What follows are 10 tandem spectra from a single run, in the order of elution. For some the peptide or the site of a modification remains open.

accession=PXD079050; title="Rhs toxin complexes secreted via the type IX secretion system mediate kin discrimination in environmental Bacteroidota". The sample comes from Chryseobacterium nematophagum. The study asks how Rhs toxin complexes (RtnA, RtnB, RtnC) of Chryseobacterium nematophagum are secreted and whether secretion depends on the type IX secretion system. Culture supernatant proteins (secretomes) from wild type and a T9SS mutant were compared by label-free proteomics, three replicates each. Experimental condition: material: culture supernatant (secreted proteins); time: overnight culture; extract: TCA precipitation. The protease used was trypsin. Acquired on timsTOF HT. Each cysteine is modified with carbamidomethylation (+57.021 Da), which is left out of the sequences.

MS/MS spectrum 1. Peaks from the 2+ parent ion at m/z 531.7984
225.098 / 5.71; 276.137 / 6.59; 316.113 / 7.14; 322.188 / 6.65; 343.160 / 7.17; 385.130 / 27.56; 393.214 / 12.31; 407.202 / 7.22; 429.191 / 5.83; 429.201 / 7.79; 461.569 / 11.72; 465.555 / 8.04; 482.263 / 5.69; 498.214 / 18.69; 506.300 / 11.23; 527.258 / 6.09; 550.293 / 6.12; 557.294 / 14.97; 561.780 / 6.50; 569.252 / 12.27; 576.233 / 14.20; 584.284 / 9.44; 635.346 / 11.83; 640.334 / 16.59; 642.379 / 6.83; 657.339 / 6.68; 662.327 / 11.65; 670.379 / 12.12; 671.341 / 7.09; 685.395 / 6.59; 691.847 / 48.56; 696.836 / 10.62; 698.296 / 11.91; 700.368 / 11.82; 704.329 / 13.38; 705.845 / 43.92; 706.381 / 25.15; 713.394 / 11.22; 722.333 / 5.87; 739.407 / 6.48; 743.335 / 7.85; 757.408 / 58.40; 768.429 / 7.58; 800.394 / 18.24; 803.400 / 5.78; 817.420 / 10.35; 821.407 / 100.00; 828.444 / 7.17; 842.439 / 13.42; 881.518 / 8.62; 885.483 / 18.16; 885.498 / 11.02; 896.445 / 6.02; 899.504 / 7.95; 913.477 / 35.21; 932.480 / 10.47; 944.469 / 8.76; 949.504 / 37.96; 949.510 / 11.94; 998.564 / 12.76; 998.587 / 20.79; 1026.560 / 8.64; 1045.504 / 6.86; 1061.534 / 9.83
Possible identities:
- IKDAEIM[+15.9949]KV (confidence 0.99)
Peaks accounted for: 316.11 DAE internal; 393.21 y3; 429.20 DAEI internal; 506.30 y4; 557.29 b5; 635.35 y5; 642.38 a6; 670.38 b6; 706.38 y6; 757.41 y7-CH4SO; 800.39 b7-NH3; 803.40 y7-H2O; 817.42 b7; 821.41 y7; 932.48 y8-NH3; 949.50 y8

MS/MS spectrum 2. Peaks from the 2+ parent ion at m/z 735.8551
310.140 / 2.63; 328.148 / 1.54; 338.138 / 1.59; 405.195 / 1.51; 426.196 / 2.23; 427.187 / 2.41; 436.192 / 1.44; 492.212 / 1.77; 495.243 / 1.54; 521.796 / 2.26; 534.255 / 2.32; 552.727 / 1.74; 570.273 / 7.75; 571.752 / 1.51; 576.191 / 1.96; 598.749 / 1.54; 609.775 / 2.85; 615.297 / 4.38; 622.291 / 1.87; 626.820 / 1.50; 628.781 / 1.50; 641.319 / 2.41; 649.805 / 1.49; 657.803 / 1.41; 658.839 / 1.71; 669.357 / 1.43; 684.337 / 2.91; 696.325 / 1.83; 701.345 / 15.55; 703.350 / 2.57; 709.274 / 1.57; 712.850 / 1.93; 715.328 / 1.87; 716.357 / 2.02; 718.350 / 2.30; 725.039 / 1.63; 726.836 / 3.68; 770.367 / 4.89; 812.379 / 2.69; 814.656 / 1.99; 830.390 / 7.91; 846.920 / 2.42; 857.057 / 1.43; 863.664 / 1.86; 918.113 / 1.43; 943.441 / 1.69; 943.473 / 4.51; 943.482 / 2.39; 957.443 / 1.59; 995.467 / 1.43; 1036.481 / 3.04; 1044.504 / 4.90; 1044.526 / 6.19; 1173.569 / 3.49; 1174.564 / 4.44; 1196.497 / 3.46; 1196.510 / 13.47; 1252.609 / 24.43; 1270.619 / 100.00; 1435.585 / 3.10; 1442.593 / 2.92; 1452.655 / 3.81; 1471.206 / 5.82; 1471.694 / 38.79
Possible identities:
- AEPETLEPAQEEK (confidence 0.99)
Peaks accounted for: 405.20 y3; 427.19 b4; 641.32 b6; 701.35 y6; 726.84 prec-H2O++; 770.37 b7; 812.38 y7-H2O; 830.39 y7; 943.47 y8; 1044.53 y9; 1173.57 y10; 1174.56 y10 isotope; 1252.61 y11-H2O; 1270.62 y11

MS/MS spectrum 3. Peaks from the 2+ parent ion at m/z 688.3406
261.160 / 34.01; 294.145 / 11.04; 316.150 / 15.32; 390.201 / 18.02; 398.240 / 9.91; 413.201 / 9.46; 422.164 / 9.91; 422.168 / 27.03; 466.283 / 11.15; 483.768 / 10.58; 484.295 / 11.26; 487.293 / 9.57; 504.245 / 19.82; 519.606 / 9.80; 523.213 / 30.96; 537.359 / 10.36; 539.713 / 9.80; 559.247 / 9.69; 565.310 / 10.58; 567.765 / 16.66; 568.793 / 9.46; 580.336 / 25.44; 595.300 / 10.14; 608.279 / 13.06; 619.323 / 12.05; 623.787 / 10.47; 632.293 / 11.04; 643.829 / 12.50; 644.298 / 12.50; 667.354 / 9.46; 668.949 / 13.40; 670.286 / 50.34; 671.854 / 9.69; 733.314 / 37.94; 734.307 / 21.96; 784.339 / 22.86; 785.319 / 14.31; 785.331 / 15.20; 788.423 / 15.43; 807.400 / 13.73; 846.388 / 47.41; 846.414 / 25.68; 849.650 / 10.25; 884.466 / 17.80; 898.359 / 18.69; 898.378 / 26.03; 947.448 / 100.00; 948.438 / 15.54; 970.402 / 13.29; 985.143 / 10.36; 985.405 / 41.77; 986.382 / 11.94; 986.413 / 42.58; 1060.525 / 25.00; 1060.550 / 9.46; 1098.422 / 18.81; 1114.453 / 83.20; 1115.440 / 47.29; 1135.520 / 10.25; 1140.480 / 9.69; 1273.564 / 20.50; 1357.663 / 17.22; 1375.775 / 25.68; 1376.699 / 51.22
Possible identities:
- TDVITINDEEAR (confidence 0.90)
Peaks accounted for: 316.15 b3; 504.25 y4; 733.31 y6; 846.39 y7; 947.45 y8; 1060.53 y9
Likely also present: FLESNNFTCDK, charge 2, m/z 687.81; its peaks: 261.16 b2; 390.20 b3; 422.17 y3; 670.29 y5; 898.38 y7; 985.41 y8; 1114.45 y9

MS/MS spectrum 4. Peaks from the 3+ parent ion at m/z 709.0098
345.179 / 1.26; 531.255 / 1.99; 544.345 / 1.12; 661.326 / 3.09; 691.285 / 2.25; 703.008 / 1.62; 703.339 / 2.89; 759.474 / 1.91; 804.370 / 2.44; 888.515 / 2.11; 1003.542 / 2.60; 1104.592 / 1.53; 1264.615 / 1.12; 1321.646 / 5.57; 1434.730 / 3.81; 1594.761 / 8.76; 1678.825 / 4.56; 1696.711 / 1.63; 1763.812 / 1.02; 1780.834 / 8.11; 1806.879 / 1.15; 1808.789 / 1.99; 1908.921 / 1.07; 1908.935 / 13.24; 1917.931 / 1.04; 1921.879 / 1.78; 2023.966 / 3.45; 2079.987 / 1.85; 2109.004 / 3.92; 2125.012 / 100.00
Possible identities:
- TDKWCIGCTDESKNIIGK (confidence 0.99)
Peaks accounted for: 345.18 b3; 531.26 b4; 544.35 y5; 661.33 y12++; 691.29 b5; 703.01 prec-H2O+++; 703.34 prec-NH3+++; 759.47 y7; 804.37 b6; 888.52 y8; 1003.54 y9; 1104.59 y10; 1264.62 y11; 1321.65 y12; 1434.73 y13; 1594.76 y14; 1763.81 y15-NH3; 1780.83 y15; 1808.79 b15; 1908.94 y16; 1921.88 b16; 2023.97 y17; 2125.01 prec

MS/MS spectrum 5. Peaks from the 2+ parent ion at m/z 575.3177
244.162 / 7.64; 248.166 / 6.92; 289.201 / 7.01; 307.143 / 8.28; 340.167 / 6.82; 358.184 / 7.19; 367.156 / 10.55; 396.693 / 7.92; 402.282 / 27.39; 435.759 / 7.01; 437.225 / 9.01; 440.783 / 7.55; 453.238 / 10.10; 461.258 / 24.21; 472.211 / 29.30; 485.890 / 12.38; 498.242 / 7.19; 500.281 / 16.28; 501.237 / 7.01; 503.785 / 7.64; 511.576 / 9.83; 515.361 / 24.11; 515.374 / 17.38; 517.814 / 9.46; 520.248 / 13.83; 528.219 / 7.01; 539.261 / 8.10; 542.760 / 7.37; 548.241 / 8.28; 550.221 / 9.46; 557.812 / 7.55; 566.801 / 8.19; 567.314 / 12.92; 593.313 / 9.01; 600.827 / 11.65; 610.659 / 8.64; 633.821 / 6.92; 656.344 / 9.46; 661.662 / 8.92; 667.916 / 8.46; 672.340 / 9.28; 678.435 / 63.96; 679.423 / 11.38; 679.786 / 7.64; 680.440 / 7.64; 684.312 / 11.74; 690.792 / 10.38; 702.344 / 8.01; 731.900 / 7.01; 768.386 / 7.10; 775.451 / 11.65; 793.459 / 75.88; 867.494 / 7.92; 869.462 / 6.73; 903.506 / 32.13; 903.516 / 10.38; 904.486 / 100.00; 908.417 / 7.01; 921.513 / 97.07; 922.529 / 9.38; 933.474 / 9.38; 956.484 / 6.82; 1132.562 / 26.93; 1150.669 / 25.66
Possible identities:
- DLQDYIVKR (confidence 0.99)
Peaks accounted for: 402.28 y3; 461.26 y7++; 472.21 b4; 515.36 y4; 517.81 y8++; 566.80 prec-NH3++; 678.44 y5; 775.45 y6-H2O; 793.46 y6; 903.51 y7-H2O; 904.49 y7-NH3; 921.51 y7

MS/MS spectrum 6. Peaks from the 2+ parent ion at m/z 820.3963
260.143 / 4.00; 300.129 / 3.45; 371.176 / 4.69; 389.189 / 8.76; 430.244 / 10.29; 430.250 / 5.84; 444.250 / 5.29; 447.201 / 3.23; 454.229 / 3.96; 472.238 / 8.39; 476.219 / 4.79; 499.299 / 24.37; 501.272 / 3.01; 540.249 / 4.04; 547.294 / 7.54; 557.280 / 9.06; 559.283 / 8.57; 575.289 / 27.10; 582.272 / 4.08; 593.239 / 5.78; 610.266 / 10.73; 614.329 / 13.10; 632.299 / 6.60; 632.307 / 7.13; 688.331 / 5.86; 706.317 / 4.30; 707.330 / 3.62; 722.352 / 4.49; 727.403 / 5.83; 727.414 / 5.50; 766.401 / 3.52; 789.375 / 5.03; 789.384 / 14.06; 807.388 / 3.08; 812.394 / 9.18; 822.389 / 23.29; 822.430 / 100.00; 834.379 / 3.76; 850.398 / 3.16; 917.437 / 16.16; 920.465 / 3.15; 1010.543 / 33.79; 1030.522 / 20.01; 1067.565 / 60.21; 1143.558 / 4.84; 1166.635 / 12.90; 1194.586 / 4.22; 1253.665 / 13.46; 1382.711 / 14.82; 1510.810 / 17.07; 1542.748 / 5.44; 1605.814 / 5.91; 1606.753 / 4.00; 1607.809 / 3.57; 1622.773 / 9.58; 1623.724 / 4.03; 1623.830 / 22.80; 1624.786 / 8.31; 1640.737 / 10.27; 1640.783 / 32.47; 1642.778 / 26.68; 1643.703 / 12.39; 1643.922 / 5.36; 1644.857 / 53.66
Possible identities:
- FGNQYLQTEEPWK (confidence 0.90)
Peaks accounted for: 430.24 y3; 447.20 b4; 559.28 y4; 582.27 a5; 593.24 b5-NH3; 610.27 b5; 688.33 y5; 706.32 b6-NH3; 789.38 y6; 834.38 b7-NH3; 917.44 y7; 1030.52 y8

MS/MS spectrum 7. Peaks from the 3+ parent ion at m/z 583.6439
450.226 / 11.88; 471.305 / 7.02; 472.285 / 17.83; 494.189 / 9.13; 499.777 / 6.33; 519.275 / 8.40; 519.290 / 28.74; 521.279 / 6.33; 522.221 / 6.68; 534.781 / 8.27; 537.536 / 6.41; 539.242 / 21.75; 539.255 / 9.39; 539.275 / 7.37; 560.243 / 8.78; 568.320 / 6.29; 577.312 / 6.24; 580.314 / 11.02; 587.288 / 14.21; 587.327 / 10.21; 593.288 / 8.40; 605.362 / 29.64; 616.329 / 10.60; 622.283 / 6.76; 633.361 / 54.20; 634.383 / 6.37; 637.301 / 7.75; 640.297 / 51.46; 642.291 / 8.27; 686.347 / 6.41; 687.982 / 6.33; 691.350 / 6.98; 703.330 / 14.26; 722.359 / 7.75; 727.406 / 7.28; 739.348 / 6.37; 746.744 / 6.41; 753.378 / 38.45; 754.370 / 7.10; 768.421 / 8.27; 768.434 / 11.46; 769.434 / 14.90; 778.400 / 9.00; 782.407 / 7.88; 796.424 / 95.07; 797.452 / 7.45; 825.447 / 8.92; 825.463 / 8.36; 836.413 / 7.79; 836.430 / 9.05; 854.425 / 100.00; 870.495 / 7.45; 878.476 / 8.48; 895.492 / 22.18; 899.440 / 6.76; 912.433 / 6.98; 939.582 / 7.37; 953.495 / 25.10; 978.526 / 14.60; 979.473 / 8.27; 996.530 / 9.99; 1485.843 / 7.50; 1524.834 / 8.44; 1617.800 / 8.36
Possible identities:
- KLDLYYVTLTNYDK (confidence 0.99)
Peaks accounted for: 494.19 TNYD internal; 522.22 y4-NH3; 539.24 y4; 605.36 a5; 616.33 b5-NH3; 622.28 y5-H2O; 633.36 b5; 640.30 y5; 753.38 y6; 754.37 y12++; 768.43 a6; 796.42 b6; 836.41 y7-H2O; 854.43 y7; 895.49 b7; 953.50 y8; 978.53 b8-H2O

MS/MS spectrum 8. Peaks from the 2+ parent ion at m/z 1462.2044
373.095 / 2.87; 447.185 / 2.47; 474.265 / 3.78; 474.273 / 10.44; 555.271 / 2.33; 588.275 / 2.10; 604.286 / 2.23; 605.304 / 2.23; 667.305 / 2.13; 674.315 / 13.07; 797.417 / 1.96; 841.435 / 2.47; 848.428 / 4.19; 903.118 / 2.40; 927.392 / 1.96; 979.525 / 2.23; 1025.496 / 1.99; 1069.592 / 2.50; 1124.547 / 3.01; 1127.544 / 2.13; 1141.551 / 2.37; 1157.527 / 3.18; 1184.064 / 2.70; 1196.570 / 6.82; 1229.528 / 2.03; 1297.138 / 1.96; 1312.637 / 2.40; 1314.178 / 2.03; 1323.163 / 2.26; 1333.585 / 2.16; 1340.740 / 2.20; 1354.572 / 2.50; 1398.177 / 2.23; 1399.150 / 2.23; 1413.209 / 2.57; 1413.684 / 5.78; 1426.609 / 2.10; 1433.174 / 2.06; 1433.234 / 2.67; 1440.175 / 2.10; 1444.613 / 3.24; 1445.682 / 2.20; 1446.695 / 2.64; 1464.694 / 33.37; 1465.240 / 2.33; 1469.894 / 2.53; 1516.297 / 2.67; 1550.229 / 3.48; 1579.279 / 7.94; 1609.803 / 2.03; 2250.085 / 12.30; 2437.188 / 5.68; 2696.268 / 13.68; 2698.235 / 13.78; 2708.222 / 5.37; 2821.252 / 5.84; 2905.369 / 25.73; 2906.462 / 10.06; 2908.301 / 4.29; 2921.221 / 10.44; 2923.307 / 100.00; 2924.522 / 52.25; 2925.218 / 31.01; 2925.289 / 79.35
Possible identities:
- NLPYADPEAGLSSGNLQGYQSGVMPTTR (confidence 0.90)
Peaks accounted for: 474.27 y4; 588.28 y5-NH3; 605.30 y5; 674.32 b6; 848.43 y8; 1141.55 b11; 1196.57 y11; 2250.09 y22; 2696.27 y26

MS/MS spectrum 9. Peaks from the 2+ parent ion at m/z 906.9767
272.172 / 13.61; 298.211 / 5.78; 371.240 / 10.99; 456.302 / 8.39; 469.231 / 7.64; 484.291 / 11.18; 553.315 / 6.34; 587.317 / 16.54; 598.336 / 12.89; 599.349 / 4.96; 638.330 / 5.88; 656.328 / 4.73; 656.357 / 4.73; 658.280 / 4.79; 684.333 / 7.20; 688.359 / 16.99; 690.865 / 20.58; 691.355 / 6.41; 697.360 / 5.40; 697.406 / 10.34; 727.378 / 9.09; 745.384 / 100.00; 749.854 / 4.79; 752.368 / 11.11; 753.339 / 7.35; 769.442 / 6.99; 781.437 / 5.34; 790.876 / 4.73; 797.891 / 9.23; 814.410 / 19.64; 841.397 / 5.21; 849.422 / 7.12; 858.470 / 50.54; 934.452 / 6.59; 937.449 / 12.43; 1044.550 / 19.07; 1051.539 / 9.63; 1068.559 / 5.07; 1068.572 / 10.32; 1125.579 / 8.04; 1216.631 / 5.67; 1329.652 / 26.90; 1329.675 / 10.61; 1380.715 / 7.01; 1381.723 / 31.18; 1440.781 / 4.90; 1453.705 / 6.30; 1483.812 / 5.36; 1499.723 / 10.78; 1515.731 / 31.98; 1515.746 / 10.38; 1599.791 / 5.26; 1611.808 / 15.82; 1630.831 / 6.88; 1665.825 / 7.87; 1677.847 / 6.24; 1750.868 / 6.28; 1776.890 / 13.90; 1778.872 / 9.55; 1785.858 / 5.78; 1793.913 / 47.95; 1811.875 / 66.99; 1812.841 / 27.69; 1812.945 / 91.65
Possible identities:
- LALWNGNWIGTSEVPR (confidence 0.99)
Peaks accounted for: 272.17 y2; 298.21 b3; 371.24 y3; 484.29 b4; 587.32 y5; 598.34 b5; 638.33 b6-NH3; 656.33 y12-H2O++; 688.36 y6; 727.38 y7-H2O; 745.38 y7; 749.85 y13-NH3++; 752.37 b7-NH3; 858.47 y8; 1044.55 y9; 1051.54 b9-NH3; 1068.56 b9; 1125.58 b10; 1329.65 y12; 1515.73 y13; 1611.81 y14-NH3; 1812.95 prec

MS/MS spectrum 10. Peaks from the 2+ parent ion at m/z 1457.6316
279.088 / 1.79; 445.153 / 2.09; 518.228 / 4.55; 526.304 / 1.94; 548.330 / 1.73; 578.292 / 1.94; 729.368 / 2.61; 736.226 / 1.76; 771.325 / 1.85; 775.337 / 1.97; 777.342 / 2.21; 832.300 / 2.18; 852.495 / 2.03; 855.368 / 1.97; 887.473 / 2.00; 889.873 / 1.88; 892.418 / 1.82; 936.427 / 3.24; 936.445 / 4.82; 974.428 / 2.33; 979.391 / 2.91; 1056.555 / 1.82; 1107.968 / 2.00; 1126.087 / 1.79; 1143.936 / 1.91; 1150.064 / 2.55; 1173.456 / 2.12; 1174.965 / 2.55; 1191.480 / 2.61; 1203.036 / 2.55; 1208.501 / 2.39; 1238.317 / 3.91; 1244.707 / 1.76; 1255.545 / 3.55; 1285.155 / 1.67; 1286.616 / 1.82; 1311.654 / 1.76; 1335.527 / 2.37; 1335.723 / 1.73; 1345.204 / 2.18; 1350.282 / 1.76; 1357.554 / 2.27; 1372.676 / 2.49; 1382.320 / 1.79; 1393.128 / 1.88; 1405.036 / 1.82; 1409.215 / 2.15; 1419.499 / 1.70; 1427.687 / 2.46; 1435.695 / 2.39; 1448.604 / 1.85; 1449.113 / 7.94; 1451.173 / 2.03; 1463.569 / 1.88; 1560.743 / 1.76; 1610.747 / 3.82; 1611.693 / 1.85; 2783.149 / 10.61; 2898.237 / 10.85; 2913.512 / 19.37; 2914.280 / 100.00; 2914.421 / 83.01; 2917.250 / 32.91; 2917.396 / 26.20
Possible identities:
- FEEDDDVQNVYHNMEITEELM[+15.9949]NAL (confidence 0.50)
- FEEDDDVQNVYHNM[+15.9949]EITEELMNAL (confidence 0.10)
Peaks accounted for under the best match: 832.30 b7-H2O; 936.43 y8; 1173.46 b10-H2O; 1191.48 b10; 1448.60 prec-H2O++; 1449.11 prec-NH3++; 2783.15 b23